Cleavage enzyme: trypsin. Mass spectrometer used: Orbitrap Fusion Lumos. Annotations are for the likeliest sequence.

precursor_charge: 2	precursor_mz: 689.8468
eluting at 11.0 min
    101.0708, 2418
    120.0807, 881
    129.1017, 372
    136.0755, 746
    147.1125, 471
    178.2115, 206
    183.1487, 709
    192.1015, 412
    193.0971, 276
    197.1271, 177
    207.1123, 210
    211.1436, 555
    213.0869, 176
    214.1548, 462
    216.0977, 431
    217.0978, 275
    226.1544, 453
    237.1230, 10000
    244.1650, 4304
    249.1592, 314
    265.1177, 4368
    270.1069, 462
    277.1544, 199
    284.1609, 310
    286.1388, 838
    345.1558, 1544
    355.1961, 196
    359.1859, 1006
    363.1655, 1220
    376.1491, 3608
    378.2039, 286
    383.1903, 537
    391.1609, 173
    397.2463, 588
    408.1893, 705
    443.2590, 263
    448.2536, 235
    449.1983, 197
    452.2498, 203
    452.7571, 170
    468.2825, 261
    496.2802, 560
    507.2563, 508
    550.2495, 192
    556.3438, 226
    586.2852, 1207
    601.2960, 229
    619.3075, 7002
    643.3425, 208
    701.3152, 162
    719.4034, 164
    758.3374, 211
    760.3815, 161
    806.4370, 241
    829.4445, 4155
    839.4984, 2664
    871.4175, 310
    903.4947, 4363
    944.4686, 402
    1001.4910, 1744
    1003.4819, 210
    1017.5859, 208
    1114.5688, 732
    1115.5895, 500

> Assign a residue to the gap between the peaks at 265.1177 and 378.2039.
The gap is 113.0862, which matches leucine or isoleucine (L/I), residue mass 113.0841.

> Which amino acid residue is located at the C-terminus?
Lysine, symbol K.

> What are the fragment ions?
* 147.1125 = y1
* 244.1650 = y2
* 619.3075 = y5
* 829.4445 = y7
* 944.4686 = y8
* 1001.4910 = y9
* 1114.5688 = y10
* 265.1177 = b2
* 378.2039 = b3
* 550.2495 = b5
* 760.3815 = b7
* 129.1017 = y1-H2O
* 226.1544 = y2-H2O
* 601.2960 = y5-H2O
* 237.1230 = a2
* 183.1487 = int(PI-CO)
* 211.1436 = int(PI)
* 213.0869 = int(DP)
* 249.1592 = int(YL-CO)
* 270.1069 = int(GDP)
* 277.1544 = int(YL)
* 286.1388 = int(LGD)
* 376.1491 = int(PYD)
* 383.1903 = int(LGDP)
* 586.2852 = int(PIPYD)
* 136.0755 = immonium Y

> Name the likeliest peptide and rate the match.
TYLGDPIPYDPK
Match probability: 0.99

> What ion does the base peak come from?
m/z 237.1230 is due to a2, that is, the first 2 residues (TY), charge 1+, minus CO.

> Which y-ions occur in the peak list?
y1, y2, y5, y7, y8, y9 and y10.

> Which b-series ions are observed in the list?
b2, b3, b5 and b7.

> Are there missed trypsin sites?
No missed cleavages.